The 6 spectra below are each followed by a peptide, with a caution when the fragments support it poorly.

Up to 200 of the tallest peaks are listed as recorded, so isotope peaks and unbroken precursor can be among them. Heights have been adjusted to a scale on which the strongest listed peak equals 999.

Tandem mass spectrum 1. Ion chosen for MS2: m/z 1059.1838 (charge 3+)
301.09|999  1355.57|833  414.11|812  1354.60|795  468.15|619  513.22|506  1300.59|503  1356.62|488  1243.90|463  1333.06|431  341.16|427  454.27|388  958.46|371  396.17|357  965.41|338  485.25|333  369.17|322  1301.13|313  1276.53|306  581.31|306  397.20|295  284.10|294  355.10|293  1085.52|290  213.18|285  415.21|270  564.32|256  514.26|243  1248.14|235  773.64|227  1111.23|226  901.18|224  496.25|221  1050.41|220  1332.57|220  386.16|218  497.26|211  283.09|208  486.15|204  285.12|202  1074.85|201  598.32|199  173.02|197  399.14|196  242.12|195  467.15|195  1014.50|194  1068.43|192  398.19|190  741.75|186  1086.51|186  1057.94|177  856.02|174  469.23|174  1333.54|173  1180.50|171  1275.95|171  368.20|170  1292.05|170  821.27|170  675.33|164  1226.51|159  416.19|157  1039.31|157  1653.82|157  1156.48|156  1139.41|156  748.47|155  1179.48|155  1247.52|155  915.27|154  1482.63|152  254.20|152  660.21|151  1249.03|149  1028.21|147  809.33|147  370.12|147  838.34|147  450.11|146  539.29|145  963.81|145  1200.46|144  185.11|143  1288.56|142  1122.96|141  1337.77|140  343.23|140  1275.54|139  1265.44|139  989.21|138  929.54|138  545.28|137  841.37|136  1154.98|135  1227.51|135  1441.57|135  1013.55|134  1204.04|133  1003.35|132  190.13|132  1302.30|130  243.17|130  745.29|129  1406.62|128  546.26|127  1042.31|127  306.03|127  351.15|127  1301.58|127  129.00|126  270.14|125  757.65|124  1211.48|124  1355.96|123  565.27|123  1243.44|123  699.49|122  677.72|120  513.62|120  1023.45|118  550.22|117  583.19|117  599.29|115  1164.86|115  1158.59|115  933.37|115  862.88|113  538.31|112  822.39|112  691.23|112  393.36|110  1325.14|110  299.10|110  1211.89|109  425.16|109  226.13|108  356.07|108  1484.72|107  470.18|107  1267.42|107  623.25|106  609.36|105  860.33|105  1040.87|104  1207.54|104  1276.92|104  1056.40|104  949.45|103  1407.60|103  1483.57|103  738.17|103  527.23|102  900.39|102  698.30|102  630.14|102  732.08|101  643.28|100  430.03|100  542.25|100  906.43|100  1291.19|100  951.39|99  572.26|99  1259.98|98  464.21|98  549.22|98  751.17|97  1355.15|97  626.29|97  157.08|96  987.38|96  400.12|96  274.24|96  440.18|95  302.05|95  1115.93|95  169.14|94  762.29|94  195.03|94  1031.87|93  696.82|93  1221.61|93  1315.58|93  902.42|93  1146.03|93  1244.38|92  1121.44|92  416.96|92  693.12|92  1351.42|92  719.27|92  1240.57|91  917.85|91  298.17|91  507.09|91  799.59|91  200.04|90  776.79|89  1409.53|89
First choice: N[Deamidated]GQLVIGANYTDEM[Oxidation]GLKPGDEFNIQLGHK
Match confidence: highly likely
Could also be: n/a
Elemental formula: C138H215N37O47S | Mass error: +0.1 ppm
What each peak is: 284.10: y2, 341.16: y3, 454.27: y4, 809.33: y7, 1085.52: y9, 1200.46: y10, 1354.60: y12, 1482.63: y13, 900.39: y16++, 965.41: y17++, 1211.48: y21++, 1275.54: y23++, 173.02: b2, 301.09: b3, 414.11: b4, 513.22: b5, 626.29: b6, 1247.52: b12, 762.29: b14++, 564.32: y5-H2O, 1240.57: y11-NH3, 283.09: b3-H2O, 396.17: b4-H2O, 485.25: a5, 415.21: b4 isotope, 1086.51: y9 isotope, 1483.57: y13 isotope

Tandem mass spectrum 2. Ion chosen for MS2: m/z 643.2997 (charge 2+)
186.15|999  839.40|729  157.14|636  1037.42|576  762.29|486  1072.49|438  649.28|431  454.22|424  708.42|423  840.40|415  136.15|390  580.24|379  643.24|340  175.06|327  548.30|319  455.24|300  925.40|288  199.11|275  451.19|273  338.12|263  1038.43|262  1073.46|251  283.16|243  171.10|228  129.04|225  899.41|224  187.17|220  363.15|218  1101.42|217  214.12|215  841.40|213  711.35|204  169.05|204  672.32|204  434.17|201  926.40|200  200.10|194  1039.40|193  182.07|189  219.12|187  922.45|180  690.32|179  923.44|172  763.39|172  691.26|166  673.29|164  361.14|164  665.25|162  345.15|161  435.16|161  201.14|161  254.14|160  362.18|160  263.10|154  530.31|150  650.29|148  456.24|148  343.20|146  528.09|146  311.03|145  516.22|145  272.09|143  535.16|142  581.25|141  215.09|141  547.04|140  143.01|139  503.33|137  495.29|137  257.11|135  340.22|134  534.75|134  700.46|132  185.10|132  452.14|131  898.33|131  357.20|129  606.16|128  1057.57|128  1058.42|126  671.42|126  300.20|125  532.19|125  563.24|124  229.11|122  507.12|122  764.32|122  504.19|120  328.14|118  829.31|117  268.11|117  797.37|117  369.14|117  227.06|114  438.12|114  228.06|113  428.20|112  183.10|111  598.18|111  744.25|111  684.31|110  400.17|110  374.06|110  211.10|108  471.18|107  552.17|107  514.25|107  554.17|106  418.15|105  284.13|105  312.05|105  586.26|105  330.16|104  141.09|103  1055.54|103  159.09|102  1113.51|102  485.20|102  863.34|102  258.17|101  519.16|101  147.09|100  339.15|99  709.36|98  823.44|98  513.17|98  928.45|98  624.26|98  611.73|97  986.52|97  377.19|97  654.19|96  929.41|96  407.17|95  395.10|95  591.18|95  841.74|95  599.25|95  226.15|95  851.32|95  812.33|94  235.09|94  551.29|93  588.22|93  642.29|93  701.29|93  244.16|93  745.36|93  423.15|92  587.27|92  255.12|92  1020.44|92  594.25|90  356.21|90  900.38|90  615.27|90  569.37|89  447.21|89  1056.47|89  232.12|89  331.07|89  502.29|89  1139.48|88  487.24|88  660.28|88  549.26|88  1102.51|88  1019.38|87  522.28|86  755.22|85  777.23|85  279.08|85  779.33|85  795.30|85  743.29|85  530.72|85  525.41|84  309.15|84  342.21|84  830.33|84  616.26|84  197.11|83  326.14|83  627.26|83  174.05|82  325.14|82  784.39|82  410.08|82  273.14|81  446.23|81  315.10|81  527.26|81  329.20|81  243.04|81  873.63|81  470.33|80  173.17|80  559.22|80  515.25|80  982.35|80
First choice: ALDM[Oxidation]MQELYR
Match confidence: about even
Could also be: ALDMM[Oxidation]QELYR (about even)
What each peak is, taking the likeliest candidate: 175.06: y1, 338.12: y2, 451.19: y3, 580.24: y4, 708.42: y5, 839.40: y6, 1101.42: y8, 185.10: b2, 300.20: b3, 447.21: b4, 272.09: a3, 157.14: a2 or y1-H2O, 136.15: Imm-Y, 581.25: y4 isotope, 709.36: y5 isotope, 840.40: y6 isotope, 1102.51: y8 isotope

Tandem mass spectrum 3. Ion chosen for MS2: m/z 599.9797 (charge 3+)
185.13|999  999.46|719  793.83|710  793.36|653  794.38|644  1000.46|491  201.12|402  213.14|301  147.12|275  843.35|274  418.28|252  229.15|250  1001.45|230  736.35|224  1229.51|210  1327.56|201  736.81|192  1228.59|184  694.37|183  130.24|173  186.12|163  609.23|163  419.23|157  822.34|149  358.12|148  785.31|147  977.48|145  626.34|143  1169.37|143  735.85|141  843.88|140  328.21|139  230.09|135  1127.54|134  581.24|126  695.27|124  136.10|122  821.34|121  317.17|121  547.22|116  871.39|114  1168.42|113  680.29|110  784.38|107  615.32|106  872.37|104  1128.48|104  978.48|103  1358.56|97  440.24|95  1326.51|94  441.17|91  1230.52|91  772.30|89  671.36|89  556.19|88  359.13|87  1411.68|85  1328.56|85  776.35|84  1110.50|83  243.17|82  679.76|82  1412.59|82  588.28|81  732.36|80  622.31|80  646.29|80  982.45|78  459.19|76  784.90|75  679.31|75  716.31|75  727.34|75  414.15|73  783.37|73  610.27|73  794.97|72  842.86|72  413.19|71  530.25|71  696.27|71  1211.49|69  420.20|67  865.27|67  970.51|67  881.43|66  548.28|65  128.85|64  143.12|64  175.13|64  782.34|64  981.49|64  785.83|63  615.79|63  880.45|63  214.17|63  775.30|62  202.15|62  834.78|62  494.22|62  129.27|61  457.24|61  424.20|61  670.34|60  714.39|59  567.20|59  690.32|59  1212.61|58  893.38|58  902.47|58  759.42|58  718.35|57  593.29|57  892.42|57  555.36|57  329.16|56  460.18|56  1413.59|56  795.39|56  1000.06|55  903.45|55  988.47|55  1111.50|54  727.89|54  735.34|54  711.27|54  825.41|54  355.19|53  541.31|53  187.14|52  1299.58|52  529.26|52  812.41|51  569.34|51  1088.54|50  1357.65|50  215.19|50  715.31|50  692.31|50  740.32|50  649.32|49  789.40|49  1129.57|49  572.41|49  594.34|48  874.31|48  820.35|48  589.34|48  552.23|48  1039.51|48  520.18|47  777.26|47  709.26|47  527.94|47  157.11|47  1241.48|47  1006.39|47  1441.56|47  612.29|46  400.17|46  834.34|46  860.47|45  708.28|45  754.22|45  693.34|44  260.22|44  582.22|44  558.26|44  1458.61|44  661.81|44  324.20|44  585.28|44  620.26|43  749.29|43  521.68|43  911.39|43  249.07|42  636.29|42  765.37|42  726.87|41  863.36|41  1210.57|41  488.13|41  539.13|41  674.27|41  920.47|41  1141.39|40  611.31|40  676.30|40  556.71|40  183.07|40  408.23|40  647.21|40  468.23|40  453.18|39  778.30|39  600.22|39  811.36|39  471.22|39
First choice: no confident match

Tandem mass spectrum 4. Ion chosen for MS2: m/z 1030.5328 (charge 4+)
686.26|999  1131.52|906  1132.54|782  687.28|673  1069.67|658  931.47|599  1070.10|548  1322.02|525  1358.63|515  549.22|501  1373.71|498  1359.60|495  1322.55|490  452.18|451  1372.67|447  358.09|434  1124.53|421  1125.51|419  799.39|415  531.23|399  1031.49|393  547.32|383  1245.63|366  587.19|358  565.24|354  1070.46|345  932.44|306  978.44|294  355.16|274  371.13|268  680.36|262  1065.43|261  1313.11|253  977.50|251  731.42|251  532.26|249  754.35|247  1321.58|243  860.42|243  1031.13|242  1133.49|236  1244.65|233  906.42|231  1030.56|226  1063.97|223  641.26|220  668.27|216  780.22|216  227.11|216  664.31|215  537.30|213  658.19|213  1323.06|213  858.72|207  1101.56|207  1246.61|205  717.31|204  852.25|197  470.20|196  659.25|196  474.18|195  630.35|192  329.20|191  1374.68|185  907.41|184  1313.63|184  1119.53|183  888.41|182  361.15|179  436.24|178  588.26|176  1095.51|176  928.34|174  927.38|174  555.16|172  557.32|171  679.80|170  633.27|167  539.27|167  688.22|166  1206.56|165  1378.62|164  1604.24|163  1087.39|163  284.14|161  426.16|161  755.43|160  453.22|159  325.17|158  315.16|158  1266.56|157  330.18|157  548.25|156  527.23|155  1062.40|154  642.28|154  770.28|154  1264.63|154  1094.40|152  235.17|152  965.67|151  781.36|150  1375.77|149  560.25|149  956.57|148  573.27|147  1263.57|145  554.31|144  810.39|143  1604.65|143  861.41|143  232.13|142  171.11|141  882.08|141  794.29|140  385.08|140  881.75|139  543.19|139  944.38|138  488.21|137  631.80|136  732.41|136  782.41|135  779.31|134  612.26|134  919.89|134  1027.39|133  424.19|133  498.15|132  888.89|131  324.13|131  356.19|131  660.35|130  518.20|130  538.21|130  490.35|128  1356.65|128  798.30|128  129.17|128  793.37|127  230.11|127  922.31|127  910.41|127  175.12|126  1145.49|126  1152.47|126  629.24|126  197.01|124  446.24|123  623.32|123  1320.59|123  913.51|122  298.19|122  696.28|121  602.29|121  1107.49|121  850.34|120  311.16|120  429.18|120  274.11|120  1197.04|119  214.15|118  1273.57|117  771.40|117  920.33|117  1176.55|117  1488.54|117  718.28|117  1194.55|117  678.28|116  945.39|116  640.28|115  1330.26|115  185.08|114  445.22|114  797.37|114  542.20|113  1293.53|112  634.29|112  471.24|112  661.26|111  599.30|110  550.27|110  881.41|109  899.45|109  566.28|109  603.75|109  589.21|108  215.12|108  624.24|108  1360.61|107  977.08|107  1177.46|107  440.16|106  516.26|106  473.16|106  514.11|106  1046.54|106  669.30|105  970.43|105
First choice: LGLSADEILPPEKLPGTDVGDLLASEEPHFAIEDIGFGR isolated at M+1
Match confidence: almost certain
Could also be: n/a
Elemental formula: C185H289N45O61
What each peak is: 175.12: y1, 232.13: y2, 436.24: y4, 549.22: y5, 664.31: y6, 793.37: y7, 906.42: y8, 977.50: y9, 1124.53: y10, 1358.63: y12, 1322.02: y25++, 1069.67: y30+++, 171.11: b2, 284.14: b3, 371.13: b4, 557.32: b6, 686.26: b7, 799.39: b8, 361.15: y3-H2O, 531.23: y5-H2O, 424.19: b5-H2O, 539.27: b6-H2O, 668.27: b7-H2O, 888.41: y8-H2O or y16++, 1244.65: y23++ or y11-NH3, 550.27: y5 isotope, 669.30: b7-H2O isotope, 1359.60: y12 isotope

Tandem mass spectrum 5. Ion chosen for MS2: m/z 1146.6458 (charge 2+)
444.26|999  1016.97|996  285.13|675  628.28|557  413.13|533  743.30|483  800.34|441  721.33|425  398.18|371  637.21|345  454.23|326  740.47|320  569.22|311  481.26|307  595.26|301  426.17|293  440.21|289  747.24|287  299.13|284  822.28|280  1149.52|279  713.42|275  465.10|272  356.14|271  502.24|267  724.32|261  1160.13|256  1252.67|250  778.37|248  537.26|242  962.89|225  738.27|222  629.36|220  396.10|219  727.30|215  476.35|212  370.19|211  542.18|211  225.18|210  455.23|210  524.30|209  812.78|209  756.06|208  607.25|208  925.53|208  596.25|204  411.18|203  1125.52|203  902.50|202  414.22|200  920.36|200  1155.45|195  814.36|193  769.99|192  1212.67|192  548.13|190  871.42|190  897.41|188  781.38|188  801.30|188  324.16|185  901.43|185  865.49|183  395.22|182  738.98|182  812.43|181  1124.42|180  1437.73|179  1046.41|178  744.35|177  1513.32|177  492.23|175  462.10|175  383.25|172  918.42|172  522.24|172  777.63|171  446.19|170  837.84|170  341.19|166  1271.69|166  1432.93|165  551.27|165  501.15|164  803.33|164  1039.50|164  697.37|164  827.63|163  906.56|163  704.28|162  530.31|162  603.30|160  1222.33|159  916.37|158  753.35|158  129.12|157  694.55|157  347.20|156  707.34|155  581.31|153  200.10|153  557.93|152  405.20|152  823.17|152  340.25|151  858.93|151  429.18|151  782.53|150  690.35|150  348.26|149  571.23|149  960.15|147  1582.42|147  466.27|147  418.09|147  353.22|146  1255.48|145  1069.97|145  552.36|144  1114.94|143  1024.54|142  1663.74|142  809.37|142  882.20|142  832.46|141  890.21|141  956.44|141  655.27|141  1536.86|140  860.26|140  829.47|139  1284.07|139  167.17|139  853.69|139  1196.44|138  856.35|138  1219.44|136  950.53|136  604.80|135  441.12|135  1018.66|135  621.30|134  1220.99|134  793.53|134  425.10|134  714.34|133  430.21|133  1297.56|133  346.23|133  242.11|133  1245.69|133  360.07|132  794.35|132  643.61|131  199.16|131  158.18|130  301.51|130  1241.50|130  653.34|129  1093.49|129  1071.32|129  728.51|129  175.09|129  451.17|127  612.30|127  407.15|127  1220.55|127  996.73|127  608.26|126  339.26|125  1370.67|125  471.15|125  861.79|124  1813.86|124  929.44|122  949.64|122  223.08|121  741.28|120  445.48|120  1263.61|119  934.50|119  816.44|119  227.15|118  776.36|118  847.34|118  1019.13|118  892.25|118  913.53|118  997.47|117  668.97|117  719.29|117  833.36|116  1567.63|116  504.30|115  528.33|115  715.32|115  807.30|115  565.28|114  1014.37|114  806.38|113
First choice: VGQLITSGVNAPLEIGN[Deamidated]ALPLSK
Match confidence: highly likely
Could also be: n/a
Elemental formula: C102H174N26O33 | Mass error: +1.5 ppm
What each peak is: 347.20: y3, 444.26: y4, 628.28: y6, 743.30: y7, 800.34: y8, 913.53: y9, 1252.67: y12, 1437.73: y14, 1536.86: y15, 285.13: b3, 398.18: b4, 612.30: b6, 426.17: y4-H2O, 595.26: b6-NH3, 738.27: b8-H2O, 370.19: a4, 129.12: a2 or y1-H2O, 629.36: y6 isotope, 744.35: y7 isotope, 801.30: y8 isotope

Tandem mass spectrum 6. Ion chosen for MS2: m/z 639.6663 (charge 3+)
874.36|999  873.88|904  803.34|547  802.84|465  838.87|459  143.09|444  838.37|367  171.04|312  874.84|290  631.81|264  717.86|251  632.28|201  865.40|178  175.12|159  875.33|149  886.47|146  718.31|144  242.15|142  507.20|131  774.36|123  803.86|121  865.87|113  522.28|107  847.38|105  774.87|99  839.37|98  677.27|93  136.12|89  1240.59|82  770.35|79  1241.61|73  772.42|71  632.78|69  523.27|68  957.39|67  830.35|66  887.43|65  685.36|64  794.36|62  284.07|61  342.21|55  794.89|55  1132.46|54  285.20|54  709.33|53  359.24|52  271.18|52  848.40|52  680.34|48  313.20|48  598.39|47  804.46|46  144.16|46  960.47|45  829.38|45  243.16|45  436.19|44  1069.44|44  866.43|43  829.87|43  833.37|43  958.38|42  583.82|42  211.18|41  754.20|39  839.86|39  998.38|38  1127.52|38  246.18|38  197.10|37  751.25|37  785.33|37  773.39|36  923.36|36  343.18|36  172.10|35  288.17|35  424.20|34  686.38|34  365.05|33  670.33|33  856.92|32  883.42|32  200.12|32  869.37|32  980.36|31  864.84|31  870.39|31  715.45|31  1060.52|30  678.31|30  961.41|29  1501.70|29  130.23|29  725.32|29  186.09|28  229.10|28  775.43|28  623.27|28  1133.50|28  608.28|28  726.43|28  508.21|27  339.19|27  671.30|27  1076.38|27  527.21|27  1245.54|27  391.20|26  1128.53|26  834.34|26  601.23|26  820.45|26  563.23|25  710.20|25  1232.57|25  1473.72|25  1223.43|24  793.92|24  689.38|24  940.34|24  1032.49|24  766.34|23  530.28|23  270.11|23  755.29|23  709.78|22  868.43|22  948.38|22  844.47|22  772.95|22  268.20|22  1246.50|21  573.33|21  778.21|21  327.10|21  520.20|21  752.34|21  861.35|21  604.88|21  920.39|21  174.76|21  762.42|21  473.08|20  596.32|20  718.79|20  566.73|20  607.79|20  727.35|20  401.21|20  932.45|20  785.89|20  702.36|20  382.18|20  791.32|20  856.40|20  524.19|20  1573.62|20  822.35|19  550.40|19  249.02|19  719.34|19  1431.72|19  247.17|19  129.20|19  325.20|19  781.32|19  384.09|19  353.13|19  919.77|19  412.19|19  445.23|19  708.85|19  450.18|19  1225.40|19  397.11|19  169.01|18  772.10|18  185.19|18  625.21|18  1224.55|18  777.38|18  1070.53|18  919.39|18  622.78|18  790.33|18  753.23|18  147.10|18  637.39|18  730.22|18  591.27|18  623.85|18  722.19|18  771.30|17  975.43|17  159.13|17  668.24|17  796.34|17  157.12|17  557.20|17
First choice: AVAAGIGDIGLANSYYLAR, carrying a sodium ion in place of a proton (+21.982 Da) at an undetermined site
Match confidence: highly likely
Could also be: n/a
What each peak is: 175.12: y1, 246.18: y2, 359.24: y3, 522.28: y4, 685.36: y5, 886.47: y7, 957.39: y8, 1240.59: y11, 717.86: y13++, 774.36: y14++, 803.34: y15++, 838.87: y16++, 874.36: y17++, 171.04: b2, 242.15: b3, 313.20: b4, 677.27: b8, 847.38: b10, 960.47: b11, 1232.57: b14, 868.43: y7-H2O, 507.20: b12-H2O++, 143.09: a2, 865.40: y17-NH3++ or y17-H2O++, 136.12: Imm-Y, 678.31: b8 isotope, 686.38: y5 isotope, 848.40: b10 isotope, 887.43: y7 isotope, 958.38: y8 isotope, 961.41: b11 isotope, 1241.61: y11 isotope

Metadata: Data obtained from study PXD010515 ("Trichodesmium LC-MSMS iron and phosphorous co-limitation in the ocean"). Origin (species): Trichodesmium erythraeum IMS101. Sample details: strain: IMS101. Proteins were subjected to digestion with trypsin. Acquisition was done on Orbitrap Fusion. Expect fragment mass errors of up to 0.5 m/z.